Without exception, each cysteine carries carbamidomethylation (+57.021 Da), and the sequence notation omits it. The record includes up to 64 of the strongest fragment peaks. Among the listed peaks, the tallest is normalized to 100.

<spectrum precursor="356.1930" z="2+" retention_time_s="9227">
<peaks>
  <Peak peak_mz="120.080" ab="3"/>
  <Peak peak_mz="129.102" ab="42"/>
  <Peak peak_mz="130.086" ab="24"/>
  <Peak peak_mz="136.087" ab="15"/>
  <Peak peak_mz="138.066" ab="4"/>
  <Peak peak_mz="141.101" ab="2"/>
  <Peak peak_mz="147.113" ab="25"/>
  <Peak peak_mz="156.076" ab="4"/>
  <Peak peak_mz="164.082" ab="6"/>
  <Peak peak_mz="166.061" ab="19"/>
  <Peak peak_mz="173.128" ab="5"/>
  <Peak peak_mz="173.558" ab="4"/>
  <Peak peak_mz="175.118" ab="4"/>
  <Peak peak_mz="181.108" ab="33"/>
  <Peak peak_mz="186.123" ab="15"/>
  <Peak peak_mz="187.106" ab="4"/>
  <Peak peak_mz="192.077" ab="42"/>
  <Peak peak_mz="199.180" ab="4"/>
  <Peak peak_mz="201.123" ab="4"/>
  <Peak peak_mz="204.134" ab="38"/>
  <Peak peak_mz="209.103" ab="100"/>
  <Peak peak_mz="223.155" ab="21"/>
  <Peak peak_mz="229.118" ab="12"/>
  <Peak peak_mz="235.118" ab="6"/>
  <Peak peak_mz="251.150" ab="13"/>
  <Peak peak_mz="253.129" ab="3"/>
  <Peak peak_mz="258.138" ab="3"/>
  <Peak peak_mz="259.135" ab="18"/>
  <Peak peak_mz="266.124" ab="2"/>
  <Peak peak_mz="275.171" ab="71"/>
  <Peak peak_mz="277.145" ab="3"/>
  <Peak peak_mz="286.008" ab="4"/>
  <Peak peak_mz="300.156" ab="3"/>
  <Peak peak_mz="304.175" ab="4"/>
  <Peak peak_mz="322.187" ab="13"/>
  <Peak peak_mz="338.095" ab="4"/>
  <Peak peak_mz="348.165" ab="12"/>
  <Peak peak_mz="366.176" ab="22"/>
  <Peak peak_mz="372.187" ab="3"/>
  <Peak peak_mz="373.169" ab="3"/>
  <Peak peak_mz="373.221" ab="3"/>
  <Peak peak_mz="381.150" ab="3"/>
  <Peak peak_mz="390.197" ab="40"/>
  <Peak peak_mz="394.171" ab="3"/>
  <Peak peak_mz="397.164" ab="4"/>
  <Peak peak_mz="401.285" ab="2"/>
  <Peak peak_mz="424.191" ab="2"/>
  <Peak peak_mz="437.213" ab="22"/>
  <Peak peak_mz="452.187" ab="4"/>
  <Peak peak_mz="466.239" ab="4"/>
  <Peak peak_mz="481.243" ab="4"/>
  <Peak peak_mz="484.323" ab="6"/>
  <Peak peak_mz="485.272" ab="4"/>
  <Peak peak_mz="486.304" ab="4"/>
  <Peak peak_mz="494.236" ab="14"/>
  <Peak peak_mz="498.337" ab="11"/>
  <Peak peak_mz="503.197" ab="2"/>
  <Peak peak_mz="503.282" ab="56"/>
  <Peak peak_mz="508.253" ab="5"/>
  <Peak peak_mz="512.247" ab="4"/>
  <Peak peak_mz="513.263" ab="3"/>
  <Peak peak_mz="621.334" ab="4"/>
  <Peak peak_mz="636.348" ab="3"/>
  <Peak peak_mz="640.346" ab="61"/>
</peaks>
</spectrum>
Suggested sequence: AHIDAGK
Confidence in the match: 99%
Molecular formula: C30H50N10O10 | Error: +0.4 ppm | Explained intensity: 72% | Bond coverage: 6 of 6 | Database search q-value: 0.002 | Taxon: Schaalia odontolytica | Specificity: one end was not made by the enzyme
Interpreted peaks: y1-18 = 129.102, y1-17 = 130.086, y1 = 147.113, a2 = 181.108, y2-18 = 186.123, y2-17 = 187.106, internal ID-28 = 201.123, y2 = 204.134, b2 = 209.103, internal HI-28 = 223.155, internal ID = 229.118, internal HI = 251.150, y3 = 275.171, internal IDA = 300.156, b3-18 = 304.175, b3 = 322.187, internal HID = 366.176, y4-18 = 372.187, y4-17 = 373.169, y4 = 390.197, b4 = 437.213, y5-18 = 485.272, y5 = 503.282, b5 = 508.253, y6 = 640.346

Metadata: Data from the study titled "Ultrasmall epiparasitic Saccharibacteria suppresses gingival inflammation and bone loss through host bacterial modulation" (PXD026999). Sampled organism(s): Schaalia odontolytica. Experimental condition: material: cell wall; medium: brain heart infusion (BHI) broth; time: 24 h growth; extract: mutanolysin-released cell wall proteins. Digestion: trypsin. Tandem mass spectra were obtained on Orbitrap Fusion.